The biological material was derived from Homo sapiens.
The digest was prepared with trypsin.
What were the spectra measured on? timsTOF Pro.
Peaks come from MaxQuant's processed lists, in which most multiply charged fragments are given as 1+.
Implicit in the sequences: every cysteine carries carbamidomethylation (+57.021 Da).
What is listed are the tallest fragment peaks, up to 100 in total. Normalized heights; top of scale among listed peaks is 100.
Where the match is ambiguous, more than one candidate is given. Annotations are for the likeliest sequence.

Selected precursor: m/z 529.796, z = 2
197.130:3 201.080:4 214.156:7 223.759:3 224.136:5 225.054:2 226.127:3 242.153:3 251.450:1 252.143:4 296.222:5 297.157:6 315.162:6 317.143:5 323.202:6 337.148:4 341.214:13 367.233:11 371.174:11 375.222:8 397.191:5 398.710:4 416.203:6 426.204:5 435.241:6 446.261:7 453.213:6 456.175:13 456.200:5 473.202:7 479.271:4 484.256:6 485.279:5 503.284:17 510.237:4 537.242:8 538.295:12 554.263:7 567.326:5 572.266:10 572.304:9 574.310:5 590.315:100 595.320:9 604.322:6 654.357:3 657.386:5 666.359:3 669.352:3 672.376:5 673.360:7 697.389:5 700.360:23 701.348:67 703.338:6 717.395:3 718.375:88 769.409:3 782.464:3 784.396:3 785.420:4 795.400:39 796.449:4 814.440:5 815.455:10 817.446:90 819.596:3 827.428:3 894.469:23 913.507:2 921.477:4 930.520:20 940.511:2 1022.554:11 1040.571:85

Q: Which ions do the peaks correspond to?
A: 375.222 (y3 +EVK) | 446.261 (y4 +A) | 503.284 (y5 +G) | 252.143 (y5^2+) | 590.315 (y6 +S) | 718.375 (y7 +Q) | 817.446 (y8 +V) | 930.520 (y9 +L) | 242.153 (b2 +QL) | 341.214 (b3 +V) | 485.279 (y5-H2O) | 572.304 (y6-H2O) | 700.360 (y7-H2O) | 701.348 (y7-NH3) | 913.507 (y9-NH3) | 224.136 (b2-H2O) | 323.202 (b3-H2O) | 538.295 (b5-H2O) | 595.320 (b6-H2O) | 666.359 (b7-H2O) | 795.400 (b8-H2O) | 894.469 (b9-H2O) | 214.156 (a2)

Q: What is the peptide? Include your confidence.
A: QLVQSGAEVK
Confidence: 0.99

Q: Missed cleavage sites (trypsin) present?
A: It has none.

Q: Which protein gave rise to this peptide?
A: Immunoglobulin heavy variable 5-10-1 (IGHV5-10-1, A0A0J9YXX1), residues 22 to 31; the same sequence is also encoded elsewhere (other genes: 11).

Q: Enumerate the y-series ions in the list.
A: y3, y4, y5, y6, y7, y8 and y9.